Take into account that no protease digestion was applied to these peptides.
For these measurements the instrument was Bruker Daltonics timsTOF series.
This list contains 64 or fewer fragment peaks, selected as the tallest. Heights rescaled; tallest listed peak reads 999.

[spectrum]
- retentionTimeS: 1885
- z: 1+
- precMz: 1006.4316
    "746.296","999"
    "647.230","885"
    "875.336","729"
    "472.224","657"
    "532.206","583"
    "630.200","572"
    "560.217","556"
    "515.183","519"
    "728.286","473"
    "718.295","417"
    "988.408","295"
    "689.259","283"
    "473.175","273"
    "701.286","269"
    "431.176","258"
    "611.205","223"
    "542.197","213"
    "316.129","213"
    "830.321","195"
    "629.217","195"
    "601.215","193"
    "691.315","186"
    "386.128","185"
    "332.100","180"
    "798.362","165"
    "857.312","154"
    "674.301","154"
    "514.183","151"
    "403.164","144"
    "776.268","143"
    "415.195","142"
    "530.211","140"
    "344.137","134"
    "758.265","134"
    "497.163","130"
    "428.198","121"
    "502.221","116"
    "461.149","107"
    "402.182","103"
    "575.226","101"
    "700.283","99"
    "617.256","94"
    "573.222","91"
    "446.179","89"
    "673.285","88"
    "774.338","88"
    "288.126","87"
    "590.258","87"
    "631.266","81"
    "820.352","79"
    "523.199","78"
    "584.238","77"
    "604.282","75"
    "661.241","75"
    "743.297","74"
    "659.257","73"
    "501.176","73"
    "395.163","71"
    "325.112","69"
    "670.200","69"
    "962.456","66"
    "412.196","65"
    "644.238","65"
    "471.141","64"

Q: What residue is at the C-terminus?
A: Leucine or isoleucine, symbol L/I.

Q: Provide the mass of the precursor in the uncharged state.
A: A neutral mass of 1005.424 Da follows from (m/z − 1.00728) × 1.

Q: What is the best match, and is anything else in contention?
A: WESEDVEI (confidence 99%)

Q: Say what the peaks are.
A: b_2 316.129, b_3 403.164, int. SEDV 431.176, int. ESED 461.149, b_4-H2O 514.183, b_4 532.206, y_5 604.282, b_5-H2O 629.217, b_5 647.230, y_6 691.315, a_6 718.295, b_6-H2O 728.286, b_6 746.296, y_7 820.352, b_7-H2O 857.312, b_7 875.336, precursor-H2O 988.408

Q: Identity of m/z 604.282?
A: m/z 604.282 is due to y_5, that is, the last 5 residues (EDVEI), charge 1+.

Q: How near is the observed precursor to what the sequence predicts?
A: theoretical_mz=1006.4364; error=-4.8 ppm.